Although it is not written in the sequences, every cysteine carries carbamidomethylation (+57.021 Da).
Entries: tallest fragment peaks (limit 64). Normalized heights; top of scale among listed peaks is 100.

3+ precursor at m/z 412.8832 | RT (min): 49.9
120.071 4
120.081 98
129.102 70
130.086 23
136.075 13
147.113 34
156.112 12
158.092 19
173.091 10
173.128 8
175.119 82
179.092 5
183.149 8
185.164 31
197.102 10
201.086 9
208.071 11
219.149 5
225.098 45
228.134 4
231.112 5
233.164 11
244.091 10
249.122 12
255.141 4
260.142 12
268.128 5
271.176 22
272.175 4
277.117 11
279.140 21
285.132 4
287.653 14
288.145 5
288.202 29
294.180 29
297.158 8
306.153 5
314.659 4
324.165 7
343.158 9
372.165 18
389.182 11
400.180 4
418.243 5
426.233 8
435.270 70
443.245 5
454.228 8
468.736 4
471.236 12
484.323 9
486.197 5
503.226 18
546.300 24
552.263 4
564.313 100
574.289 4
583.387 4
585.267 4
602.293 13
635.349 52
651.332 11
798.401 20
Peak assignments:
ion	m/z
immonium F	120.08
y1-NH3	158.09
int. AE-CO	173.09
y1	175.12
int. AE	201.09
int. EN	244.09
int. EF-CO	249.12
b2	260.14
y2-NH3	271.18
int. EF	277.12
y2	288.20
int. ENV	343.16
b3	389.18
y3-NH3	418.24
y3	435.27
b4-NH3	486.20
b4	503.23
y4-H2O	546.30
y4	564.31
b5-NH3	585.27
b5	602.29
y5	635.35
Best hit: MKENVAEFLR, 98%
PTMs: none
Calculated monoisotopic mass: 1235.6332 Da
Backbone bonds with an ion: 8 of 9
Protein: Centromere protein N (Cenpn, Q9CZW2)
Residues: 1-10
Species: Mus musculus

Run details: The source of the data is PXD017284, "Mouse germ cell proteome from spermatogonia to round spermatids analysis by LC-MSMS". Organism of origin: Mus musculus. Sample conditions: material: male germ cells; fraction: fraction 3. Digestion: trypsin. Spectra were acquired by HCD fragmentation; the instrument was Q Exactive HF.